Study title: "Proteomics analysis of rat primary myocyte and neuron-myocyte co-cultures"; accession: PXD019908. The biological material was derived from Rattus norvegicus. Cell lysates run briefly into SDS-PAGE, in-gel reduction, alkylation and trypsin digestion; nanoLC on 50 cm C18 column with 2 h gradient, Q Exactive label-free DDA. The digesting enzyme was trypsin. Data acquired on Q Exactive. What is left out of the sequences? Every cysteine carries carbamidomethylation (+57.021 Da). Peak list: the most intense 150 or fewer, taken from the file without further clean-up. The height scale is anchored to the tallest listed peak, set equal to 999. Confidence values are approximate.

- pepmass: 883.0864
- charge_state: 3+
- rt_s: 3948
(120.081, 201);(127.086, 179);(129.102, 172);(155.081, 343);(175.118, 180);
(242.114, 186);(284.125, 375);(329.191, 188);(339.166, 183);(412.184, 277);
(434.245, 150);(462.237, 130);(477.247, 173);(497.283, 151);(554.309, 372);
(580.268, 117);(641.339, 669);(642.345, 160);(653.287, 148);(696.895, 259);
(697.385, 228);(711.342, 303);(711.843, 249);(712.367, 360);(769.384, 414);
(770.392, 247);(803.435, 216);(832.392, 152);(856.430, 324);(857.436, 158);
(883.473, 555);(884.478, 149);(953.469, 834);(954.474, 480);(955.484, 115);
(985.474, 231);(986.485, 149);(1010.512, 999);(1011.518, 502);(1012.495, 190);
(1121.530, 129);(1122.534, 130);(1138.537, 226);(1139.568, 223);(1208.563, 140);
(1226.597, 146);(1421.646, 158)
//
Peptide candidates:
  GFSGLQGPPGSPGSPGEQGPSGASGPAGPR, probability 0.99
PTMs: none | Molecular formula: C112H171N35O40 | Calculated mass: 2646.2423 Da | Error: -1.8 ppm | Share of listed intensity explained: 80% | Bond coverage: 15 of 29 | Protein: Collagen alpha-1(I) chain (Col1a1, P02454) | Location: 1101-1130 | Taxon: Rattus norvegicus | Observed mass: 2646.237 Da
Assignments: 120.081 = Imm-F, 127.086 = int GP-28, 155.081 = int GP, 175.118 = y(1), 242.114 = int PGS, 284.125 = int PGE, 329.191 = y(3), 339.166 = int PPGS, 412.184 = int PGEQ, 462.237 = b(5), 477.247 = y(11)^2+, 497.283 = y(5), 554.309 = y(6), 641.339 = y(7), 642.345 = y(7) 13C, 711.342 = y(16)^2+, 711.843 = y(16)^2+ 13C, 712.367 = y(8), 769.384 = y(9), 770.392 = y(9) 13C, 856.430 = y(10), 857.436 = y(10) 13C, 953.469 = y(11), 954.474 = y(11) 13C, 955.484 = y(11) 13C2, 985.474 = b(11), 986.485 = b(11) 13C, 1010.512 = y(12), 1011.518 = y(12) 13C, 1121.530 = b(13)-18, 1122.534 = b(13)-17, 1138.537 = y(13), 1139.568 = b(13), 1208.563 = b(14)-18, 1226.597 = b(14)